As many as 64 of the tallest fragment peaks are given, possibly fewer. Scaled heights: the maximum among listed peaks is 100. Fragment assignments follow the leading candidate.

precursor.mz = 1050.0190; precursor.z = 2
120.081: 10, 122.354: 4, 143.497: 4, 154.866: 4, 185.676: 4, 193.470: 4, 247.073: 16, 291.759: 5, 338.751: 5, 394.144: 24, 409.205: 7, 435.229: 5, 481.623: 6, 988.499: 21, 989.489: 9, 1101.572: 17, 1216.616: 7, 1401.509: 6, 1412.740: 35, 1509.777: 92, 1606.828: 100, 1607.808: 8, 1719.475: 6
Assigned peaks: y(9) at 988.499, y(10) +L at 1101.572, y(11) +D at 1216.616, y(13) +PV at 1412.740, y(14) +P at 1509.777, y(15) +P at 1606.828, b(2) +MD at 247.073, b(3) +F at 394.144, PPVD internal at 409.205, immonium F at 120.081
Assignment: MDFVPPPVDLPEDVLNSSK
Est. probability: 0.90
Close rivals: n/a
Modifications: none; Elemental formula: C94H147N21O31S; Theoretical neutral mass: 2098.0293 Da; Mass error: -2.8 ppm; Explained intensity: 83%; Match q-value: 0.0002; Order taken from the database: M1-D2, P7-V8, P11-K19

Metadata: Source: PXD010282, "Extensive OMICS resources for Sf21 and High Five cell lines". Species listed for the study: Spodoptera frugiperda and Trichoplusia ni. Sample conditions: strain: High Five; material: cells; extract: tryptic peptides, high pH reversed-phase prefractionated; method: MaxQuant Andromeda peak list, HCD FTMS. Cleavage enzyme: trypsin. Peaks come from MaxQuant's processed lists, in which most multiply charged fragments are given as 1+.